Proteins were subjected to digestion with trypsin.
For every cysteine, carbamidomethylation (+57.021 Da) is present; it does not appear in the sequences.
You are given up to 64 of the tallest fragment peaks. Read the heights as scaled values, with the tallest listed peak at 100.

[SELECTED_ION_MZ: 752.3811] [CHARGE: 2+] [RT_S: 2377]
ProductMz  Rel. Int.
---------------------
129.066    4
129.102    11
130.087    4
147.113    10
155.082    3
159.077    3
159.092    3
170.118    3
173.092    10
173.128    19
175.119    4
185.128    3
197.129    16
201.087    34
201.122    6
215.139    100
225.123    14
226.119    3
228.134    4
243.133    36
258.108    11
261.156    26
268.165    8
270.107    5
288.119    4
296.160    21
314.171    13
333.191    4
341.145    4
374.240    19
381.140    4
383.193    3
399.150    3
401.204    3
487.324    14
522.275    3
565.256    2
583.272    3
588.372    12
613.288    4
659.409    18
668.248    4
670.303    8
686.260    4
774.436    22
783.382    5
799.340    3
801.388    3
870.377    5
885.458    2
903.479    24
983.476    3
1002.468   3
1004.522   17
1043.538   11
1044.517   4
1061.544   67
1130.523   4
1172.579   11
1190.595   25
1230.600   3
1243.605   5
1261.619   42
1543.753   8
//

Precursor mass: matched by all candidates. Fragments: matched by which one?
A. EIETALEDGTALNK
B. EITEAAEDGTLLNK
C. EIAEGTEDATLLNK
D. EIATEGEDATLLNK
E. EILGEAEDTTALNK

Best fit: C
Ion types: b and y; matched: 7 for A, 9 for B, 16 for C, 14 for D and 7 for E.

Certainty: very high
Labelled peaks: 129.102 y_1-H2O | 130.087 y_1-NH3 | 147.113 y_1 | 155.082 AT-H2O internal | 159.077 GT internal | 173.092 AT internal | 185.128 IA internal | 201.087 AE internal | 215.139 a_2 | 225.123 b_2-H2O | 228.134 LN internal | 243.133 b_2 | 258.108 AEG internal | 261.156 y_2 | 270.107 EGT-H2O internal | 288.119 EGT internal | 296.160 b_3-H2O | 314.171 b_3 | 374.240 y_3 | 401.204 DATL internal | 487.324 y_4 | 522.275 y_10-H2O++ | 583.272 b_6-H2O | 588.372 y_5 | 659.409 y_6 | 774.436 y_7 | 903.479 y_8 | 1004.522 y_9 | 1043.538 y_10-H2O | 1044.517 y_10-NH3 | 1061.544 y_10 | 1130.523 b_11 | 1172.579 y_11-H2O | 1190.595 y_11 | 1243.605 b_12 | 1261.619 y_12